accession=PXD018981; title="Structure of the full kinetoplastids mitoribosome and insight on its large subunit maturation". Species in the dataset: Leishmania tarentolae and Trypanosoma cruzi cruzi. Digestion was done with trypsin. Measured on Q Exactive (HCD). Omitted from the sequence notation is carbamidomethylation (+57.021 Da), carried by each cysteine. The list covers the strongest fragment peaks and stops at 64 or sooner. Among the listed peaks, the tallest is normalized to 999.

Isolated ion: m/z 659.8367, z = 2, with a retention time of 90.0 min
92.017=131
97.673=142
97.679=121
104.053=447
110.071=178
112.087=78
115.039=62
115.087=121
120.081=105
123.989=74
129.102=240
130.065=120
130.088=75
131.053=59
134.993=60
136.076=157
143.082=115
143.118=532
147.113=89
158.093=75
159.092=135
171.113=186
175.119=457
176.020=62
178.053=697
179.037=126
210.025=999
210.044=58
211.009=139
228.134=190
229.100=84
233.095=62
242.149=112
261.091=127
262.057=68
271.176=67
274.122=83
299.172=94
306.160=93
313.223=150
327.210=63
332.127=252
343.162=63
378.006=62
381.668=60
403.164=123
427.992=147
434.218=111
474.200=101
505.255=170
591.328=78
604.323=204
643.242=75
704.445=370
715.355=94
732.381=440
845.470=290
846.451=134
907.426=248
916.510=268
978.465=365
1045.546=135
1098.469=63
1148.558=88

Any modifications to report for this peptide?
No.

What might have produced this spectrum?
  AAMEAIQVAQMR: 0.99

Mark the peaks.
m/z 175.119: y1 +R
m/z 306.160: y2 +M
m/z 434.218: y3 +Q
m/z 505.255: y4 +A
m/z 604.323: y5 +V
m/z 732.381: y6 +Q
m/z 845.470: y7 +I
m/z 916.510: y8 +A
m/z 1045.546: y9 +E
m/z 143.082: b2 +AA
m/z 274.122: b3 +M
m/z 403.164: b4 +E
m/z 474.200: b5 +A
m/z 158.093: y1-NH3
m/z 115.087: a2
m/z 299.172: internal QVA
m/z 332.127: internal AME
m/z 104.053: imm. M
m/z 112.087: imm. R-NH3
Looks chimeric with: GIGIASNDVSMVR, 2+, precursor 659.84. Ions: b2 171.113, b3 228.134, y5 591.328, y8 907.426, y9 978.465